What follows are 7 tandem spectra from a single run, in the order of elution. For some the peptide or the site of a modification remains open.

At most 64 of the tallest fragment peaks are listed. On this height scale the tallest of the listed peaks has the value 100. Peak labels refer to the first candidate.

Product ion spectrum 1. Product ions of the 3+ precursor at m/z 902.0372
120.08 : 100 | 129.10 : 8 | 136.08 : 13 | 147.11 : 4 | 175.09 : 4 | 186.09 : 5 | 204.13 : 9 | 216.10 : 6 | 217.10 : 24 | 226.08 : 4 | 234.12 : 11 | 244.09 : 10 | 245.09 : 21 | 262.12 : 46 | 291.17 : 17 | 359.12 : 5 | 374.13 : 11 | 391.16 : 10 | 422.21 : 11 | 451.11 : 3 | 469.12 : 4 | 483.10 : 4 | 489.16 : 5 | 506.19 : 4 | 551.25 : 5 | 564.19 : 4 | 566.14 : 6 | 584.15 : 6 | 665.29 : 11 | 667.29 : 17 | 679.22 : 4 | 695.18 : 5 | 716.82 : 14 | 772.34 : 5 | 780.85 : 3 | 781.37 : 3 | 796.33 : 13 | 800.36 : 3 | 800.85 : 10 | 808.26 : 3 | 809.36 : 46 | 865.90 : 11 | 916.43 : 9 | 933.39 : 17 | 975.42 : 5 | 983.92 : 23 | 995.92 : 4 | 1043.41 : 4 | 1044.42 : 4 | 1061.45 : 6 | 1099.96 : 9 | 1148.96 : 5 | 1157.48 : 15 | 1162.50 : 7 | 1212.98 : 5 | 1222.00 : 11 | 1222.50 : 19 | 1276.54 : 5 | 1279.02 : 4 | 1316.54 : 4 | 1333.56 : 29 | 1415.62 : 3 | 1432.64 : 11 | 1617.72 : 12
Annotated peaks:
* 120.08 = Imm-F
* 129.10 = y(1)-18
* 136.08 = Imm-Y
* 147.11 = y(1)
* 186.09 = internal GQ
* 204.13 = y(2)
* 216.10 = internal NT
* 226.08 = internal NE-18
* 234.12 = a(2)
* 244.09 = internal NE
* 245.09 = b(2)-17
* 262.12 = b(2)
* 291.17 = y(3)
* 359.12 = internal NED
* 374.13 = b(3)-17
* 391.16 = b(3)
* 422.21 = y(4)
* 489.16 = b(4)-17
* 506.19 = b(4)
* 551.25 = y(5)
* 665.29 = y(6)
* 796.33 = y(7)
* 1099.96 = y(20)^2
* 1148.96 = y(21)-17^2
* 1157.48 = y(21)^2
* 1212.98 = y(22)-18^2
* 1222.00 = y(22)^2
* 1222.50 = y(22)^2 isotope
* 1279.02 = y(23)^2
Best hit: FNEDCYCT(-18.01)IGQVGNTQH(+15.99)MNEMSGK (20%); else FNEDCYCT(-18.01)IGQVGNTQHM(+15.99)NEMSGK (5%); else FNEDCYCTIGQVGNT(-18.01)QHM(+15.99)NEMSGK (5%)
Same sequence; the site is what is uncertain.

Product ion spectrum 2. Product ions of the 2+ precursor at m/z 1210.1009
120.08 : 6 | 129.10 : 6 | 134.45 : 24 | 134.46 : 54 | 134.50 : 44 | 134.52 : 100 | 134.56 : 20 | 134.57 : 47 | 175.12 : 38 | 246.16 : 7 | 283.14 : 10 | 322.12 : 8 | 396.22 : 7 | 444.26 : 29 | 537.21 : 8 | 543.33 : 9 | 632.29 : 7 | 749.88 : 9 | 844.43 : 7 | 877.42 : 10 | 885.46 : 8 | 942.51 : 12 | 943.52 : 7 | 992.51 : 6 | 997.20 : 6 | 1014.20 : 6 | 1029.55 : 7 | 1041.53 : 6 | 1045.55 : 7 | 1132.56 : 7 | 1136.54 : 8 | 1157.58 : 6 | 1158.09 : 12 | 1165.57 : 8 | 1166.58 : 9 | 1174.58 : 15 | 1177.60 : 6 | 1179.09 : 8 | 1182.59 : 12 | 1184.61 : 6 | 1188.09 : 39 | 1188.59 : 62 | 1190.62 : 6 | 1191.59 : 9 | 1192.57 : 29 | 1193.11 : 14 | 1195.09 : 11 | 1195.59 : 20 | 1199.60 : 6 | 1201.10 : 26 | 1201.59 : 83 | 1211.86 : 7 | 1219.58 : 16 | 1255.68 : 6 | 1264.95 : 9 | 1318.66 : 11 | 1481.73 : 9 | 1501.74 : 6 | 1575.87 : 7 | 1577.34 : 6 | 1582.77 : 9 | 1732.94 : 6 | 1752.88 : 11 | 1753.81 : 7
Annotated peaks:
* 120.08 = Imm-F
* 175.12 = y(1)
* 246.16 = y(2)
* 322.12 = b(2)
* 444.26 = y(4)
* 537.21 = b(4)
* 543.33 = y(5)
* 632.29 = b(5)-18
* 749.88 = y(13)^2
* 885.46 = y(16)^2
* 942.51 = y(8)-17
* 992.51 = y(18)^2
* 1029.55 = y(9)-17
* 1132.56 = y(10)-17
* 1136.54 = y(20)^2
* 1165.57 = b(10)-18
* 1166.58 = b(10)-18 isotope
* 1201.10 = precursor-18^2
* 1201.59 = precursor-17^2
* 1219.58 = y(11)-17
* 1318.66 = y(12)-17
* 1481.73 = y(13)-17
* 1582.77 = y(14)-17
* 1752.88 = y(16)-17
Best hit: FC(+71.04)NTLGLTYVSCSPYRVPTAR (90%)
Modifications: propionamide on C2 | Formula: C107H167N29O31S2 | Intensity explained: 34%

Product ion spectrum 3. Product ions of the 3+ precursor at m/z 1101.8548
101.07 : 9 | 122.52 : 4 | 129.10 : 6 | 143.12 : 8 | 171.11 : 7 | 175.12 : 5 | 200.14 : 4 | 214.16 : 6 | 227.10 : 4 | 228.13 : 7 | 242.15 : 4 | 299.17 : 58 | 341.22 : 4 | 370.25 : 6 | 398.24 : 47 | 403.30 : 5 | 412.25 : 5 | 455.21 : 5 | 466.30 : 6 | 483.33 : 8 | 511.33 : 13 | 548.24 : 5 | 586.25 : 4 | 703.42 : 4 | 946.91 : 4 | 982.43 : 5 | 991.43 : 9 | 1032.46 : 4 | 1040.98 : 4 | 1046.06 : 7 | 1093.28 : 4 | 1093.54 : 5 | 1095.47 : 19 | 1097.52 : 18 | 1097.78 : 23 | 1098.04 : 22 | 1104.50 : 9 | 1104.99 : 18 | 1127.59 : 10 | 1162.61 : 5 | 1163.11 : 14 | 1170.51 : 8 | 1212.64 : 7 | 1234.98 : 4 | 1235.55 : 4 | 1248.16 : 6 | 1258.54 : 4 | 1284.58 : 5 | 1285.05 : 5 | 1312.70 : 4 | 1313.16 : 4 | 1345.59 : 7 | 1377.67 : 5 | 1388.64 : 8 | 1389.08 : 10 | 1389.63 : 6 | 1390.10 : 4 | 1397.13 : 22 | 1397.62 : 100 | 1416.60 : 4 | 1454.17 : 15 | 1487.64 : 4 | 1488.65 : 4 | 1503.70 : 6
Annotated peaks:
* 101.07 = Imm-Q
* 143.12 = a(2)
* 171.11 = b(2)
* 175.12 = y(1)
* 299.17 = b(3)
* 341.22 = internal IQV
* 370.25 = a(4)
* 398.24 = b(4)
* 455.21 = internal PEVE
* 483.33 = a(5)
* 511.33 = b(5)
* 548.24 = y(9)^2
* 586.25 = internal PEVEM
* 982.43 = y(8)
* 1095.47 = y(9)
* 1104.50 = y(20)^2
* 1258.54 = y(10)
* 1397.13 = y(25)^2
* 1416.60 = y(12)
* 1487.64 = y(13)
* 1488.65 = y(13) isotope
Best hit: GIQVLPEVEMPGHNMALAASYP(+15.99)E(-18.01)FCCNTKR (40%)

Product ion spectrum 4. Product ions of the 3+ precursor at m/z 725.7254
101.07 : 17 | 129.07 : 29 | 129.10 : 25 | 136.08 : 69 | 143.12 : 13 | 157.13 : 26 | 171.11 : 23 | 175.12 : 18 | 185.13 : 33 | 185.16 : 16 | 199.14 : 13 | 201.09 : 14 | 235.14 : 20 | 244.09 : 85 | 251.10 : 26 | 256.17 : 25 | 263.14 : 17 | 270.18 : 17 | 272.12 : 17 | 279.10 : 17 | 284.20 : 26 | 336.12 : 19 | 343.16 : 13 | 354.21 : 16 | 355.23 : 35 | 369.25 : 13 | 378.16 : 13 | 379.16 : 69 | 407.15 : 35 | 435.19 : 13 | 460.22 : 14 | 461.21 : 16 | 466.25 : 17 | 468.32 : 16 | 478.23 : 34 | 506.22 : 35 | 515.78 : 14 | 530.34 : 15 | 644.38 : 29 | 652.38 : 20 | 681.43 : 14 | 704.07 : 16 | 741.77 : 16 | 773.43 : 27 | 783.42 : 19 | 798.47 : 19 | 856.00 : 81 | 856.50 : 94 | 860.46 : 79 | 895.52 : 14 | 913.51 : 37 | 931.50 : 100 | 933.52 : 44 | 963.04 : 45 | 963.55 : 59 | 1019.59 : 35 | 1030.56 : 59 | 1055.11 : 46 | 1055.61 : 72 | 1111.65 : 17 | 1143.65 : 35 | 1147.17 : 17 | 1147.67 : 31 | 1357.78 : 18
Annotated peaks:
* 136.08 = Imm-Y
* 175.12 = y(1)
* 201.09 = b(2)
* 272.12 = b(3)
* 773.43 = y(13)^2
* 933.52 = y(7)
Best hit: AEALMLSESPVIPLYWAKR as its M+1 isotope (45%)

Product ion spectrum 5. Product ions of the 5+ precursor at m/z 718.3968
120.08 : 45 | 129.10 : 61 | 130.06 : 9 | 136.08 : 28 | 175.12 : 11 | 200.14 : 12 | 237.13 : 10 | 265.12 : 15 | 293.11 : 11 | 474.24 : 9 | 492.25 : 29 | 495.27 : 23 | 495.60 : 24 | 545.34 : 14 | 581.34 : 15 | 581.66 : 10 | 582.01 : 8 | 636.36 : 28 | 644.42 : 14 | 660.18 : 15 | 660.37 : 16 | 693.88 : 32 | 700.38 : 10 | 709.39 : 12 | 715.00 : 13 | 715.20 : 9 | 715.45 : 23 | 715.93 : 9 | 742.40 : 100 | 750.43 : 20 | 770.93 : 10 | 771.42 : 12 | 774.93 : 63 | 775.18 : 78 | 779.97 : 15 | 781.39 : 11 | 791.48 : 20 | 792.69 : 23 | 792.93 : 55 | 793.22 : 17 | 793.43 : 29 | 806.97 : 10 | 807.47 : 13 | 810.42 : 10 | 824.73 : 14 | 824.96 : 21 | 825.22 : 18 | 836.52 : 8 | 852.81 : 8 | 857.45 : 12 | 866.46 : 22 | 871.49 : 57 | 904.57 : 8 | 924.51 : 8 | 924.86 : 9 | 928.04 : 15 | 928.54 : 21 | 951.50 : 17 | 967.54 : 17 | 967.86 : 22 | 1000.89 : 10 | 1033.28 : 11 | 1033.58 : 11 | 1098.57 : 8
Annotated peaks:
* 120.08 = Imm-F
* 175.12 = y(1)
* 237.13 = b(2)
* 495.27 = y(13)^3
* 495.60 = y(13)^3 isotope
* 581.34 = b(15)^3
* 636.36 = y(11)^2
* 693.88 = b(12)^2
* 742.40 = y(13)^2
* 750.43 = b(13)^2
* 792.93 = y(14)^2
* 806.97 = b(14)^2
* 857.45 = y(15)-18^2
* 866.46 = y(15)^2
* 871.49 = b(15)^2
* 928.04 = b(16)^2
* 928.54 = b(16)^2 isotope
Best hit: VHFIDGRLPHTLLLEIFTPDGIGTEIIREQR as its M+2 isotope (90%)
Modifications: none | Formula: C163H261N45O46 | Intensity explained: 38%

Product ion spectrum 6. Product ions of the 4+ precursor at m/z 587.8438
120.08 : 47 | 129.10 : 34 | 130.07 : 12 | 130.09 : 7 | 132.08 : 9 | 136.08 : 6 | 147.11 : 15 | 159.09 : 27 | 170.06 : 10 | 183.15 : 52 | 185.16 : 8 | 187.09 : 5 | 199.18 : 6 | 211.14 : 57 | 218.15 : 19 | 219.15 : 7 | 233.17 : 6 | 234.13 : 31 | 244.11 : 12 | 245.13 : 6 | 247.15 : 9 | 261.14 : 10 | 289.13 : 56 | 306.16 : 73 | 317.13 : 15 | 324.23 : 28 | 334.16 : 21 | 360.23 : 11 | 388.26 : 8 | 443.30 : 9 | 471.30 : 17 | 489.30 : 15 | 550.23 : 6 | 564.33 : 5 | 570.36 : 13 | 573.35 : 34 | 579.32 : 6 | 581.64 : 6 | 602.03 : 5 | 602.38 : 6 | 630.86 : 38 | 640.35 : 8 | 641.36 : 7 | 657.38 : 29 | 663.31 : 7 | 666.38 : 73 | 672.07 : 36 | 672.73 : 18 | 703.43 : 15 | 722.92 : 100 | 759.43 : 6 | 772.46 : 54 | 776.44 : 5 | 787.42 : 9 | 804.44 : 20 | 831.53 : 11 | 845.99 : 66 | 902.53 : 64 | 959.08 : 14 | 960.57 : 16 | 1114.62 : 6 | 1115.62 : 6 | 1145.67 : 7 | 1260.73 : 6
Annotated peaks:
* 120.08 = Imm-F
* 129.10 = y(1)-18
* 130.09 = y(1)-17
* 147.11 = y(1)
* 159.09 = Imm-W
* 183.15 = internal PL-28
* 211.14 = internal PL
* 218.15 = y(2)
* 219.15 = internal FV-28
* 245.13 = internal FP
* 247.15 = internal FV
* 306.16 = a(2)
* 324.23 = internal PLL
* 334.16 = b(2)
* 360.23 = internal LFV
* 388.26 = y(4)
* 471.30 = internal FPLL
* 489.30 = y(5)
* 564.33 = y(16)^3
* 570.36 = internal PLLFV
* 573.35 = y(11)^2
* 602.38 = y(6)
* 630.86 = y(12)^2
* 657.38 = b(5)
* 666.38 = y(13)^2
* 672.07 = y(19)^3
* 703.43 = y(7)
* 722.92 = y(14)^2
* 772.46 = y(15)^2
* 804.44 = b(6)
* 831.53 = y(8)
* 845.99 = y(16)^2
* 902.53 = y(17)^2
* 959.08 = y(18)^2
* 960.57 = y(9)
Best hit: WFPLLFVLADGKEKTITGIAK as its M+1 isotope (99%)
Modifications: none | Formula: C114H179N25O28 | Intensity explained: 77%

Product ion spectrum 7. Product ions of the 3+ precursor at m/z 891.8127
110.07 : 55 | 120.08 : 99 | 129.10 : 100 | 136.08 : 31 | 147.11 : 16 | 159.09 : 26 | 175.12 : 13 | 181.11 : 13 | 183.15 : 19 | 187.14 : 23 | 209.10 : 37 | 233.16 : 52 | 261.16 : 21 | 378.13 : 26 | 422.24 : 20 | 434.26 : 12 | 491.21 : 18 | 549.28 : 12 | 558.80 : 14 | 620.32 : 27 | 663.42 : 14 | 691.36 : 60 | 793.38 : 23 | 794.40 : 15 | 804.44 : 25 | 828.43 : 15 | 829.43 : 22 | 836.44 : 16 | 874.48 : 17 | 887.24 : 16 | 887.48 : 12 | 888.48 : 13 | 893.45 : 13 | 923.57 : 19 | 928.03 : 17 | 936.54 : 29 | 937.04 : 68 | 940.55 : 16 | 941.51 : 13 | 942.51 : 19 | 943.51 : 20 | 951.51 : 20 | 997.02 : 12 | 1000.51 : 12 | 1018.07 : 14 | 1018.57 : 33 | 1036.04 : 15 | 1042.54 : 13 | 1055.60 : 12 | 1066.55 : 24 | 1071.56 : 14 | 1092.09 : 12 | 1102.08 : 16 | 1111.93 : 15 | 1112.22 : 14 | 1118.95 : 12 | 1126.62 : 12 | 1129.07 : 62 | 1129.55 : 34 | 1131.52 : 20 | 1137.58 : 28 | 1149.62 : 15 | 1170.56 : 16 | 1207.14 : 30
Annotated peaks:
* 120.08 = Imm-F
* 129.10 = y(1)-18
* 136.08 = Imm-Y
* 147.11 = y(1)
* 233.16 = a(2)
* 261.16 = b(2)
* 378.13 = internal FDD
* 422.24 = y(3)
* 491.21 = b(4)
* 663.42 = y(5)
* 923.57 = y(7)
* 928.03 = y(16)-18^2
* 937.04 = y(16)^2
* 1018.57 = y(17)^2
* 1092.09 = y(18)^2
* 1149.62 = y(19)^2
* 1207.14 = y(20)^2
Best hit: LFDDFYPLKDN(+0.98)GPNIFIKIFQK (70%); else LFDDFYPLKDNGPNIFIKIFQK as its M+1 isotope (10%); else LFDDFYPLKDNGPN(+0.98)IFIKIFQK (10%)
The 1 Da shift has two readings: isotope or deamidation.

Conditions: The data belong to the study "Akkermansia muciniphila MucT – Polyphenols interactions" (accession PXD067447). The sample originates from Akkermansia muciniphila ATCC BAA-835. Experimental condition: strain: MucT (ATCC BAA-835); material: cells; medium: basal medium; treatment: vehicle control; time: 21 h. The digestion used trypsin. Precursors were fragmented using HCD; instrument: Orbitrap Exploris 480.